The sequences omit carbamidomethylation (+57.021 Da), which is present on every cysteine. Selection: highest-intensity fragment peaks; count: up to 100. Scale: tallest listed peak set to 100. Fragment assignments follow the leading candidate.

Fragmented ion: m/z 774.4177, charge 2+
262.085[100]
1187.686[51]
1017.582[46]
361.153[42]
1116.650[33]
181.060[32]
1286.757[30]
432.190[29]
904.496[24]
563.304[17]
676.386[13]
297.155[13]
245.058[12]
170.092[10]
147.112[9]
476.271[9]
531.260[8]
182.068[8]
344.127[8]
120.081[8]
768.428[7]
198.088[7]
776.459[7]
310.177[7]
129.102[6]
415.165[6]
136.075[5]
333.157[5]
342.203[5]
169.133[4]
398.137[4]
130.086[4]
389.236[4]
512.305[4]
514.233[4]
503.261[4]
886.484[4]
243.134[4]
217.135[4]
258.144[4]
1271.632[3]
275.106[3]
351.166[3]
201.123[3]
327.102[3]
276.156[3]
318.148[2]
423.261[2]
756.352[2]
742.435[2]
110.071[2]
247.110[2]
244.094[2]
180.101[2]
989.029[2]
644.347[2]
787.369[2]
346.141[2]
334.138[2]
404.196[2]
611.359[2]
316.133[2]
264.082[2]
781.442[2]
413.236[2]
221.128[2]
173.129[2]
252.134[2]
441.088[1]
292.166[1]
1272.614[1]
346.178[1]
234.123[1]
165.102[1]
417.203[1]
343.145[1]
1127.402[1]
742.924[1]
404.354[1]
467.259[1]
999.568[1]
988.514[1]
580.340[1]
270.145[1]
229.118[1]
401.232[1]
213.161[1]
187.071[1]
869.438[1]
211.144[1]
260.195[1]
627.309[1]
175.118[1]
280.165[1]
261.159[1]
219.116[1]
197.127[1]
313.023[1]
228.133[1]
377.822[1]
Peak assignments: 147.112: y(1), 276.156: y(2), 389.236: y(3), 476.271: y(4), 563.304: y(5), 676.386: y(6), 904.496: y(8), 1017.582: y(9), 1116.650: y(10), 1187.686: y(11), 1286.757: y(12), 262.085: b(2), 361.153: b(3), 432.190: b(4), 531.260: b(5), 644.347: b(6), 129.102: y(1)-H2O, 130.086: y(1)-NH3, 258.144: y(2)-H2O, 886.484: y(8)-H2O, 999.568: y(9)-H2O, 198.088: b(2)-CH4SO, 245.058: b(2)-NH3, 297.155: b(3)-CH4SO, 343.145: b(3)-H2O, 344.127: b(3)-NH3, 415.165: b(4)-NH3, 467.259: b(5)-CH4SO, 514.233: b(5)-NH3, 627.309: b(6)-NH3, 756.352: b(7)-NH3, 333.157: a(3), 404.196: a(4), 503.261: a(5), 173.129: int IS-CO, 201.123: int IS, 213.161: int VL, 219.116: int M[Oxidation]V-CO, 229.118: int EV, 243.134: int LE, 247.110: int M[Oxidation]V, 318.148: int M[Oxidation]VA, 342.203: int VLE, 413.236: int AVLE
Plausible peptides: {"NM[Oxidation]VAVLEVISSLEK": "firm"}
Molecular formula: C67H118N16O23S; Error: -4.4 ppm; Intensity explained: 76%; Bonds covered: 11 of 13; Protein: Mediator of RNA polymerase II transcription subunit 26 (MED26, O95402); Residues: 27-40; Taxon: Homo sapiens

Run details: The analysed material came from Homo sapiens. Digestion protease: trypsin. These are HCD spectra.